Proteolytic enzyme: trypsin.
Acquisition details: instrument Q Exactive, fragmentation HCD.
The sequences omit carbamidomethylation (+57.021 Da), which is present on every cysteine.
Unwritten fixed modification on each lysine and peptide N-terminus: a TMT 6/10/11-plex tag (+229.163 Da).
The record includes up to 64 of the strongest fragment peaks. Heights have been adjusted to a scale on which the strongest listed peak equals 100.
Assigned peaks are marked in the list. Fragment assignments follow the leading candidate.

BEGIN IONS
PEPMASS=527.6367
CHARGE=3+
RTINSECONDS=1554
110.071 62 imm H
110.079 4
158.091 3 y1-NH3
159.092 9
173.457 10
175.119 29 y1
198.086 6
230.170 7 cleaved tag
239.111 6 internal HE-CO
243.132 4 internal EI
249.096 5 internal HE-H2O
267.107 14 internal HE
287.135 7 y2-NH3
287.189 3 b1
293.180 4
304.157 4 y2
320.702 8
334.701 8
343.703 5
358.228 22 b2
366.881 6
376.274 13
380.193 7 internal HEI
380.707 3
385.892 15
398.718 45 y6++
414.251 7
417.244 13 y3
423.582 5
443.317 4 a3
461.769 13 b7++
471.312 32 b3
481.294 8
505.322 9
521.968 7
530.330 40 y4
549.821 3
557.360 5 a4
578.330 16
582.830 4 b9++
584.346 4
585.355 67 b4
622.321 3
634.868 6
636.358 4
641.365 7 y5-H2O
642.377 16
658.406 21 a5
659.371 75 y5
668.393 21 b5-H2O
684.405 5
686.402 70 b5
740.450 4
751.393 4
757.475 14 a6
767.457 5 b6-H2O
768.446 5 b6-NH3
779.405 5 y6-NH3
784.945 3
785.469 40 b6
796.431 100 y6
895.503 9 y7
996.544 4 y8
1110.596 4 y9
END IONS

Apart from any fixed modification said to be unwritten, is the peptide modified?
No, there is none to report.

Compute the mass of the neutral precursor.
First m/z − 1.00728, then × 3: 1579.888 Da.

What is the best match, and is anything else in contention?
1. GALNTVHEILER 99%

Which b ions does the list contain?
b1, b2, b3, b4, b5, b6, b7 and b9.

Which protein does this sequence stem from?
ATP phosphoribosyltransferase 1, chloroplastic (HISN1A, Q9S762), residues 290 to 301 (not unique: other genes encoding it, 3).

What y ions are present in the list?
y1, y2, y3, y4, y5, y6, y7, y8 and y9.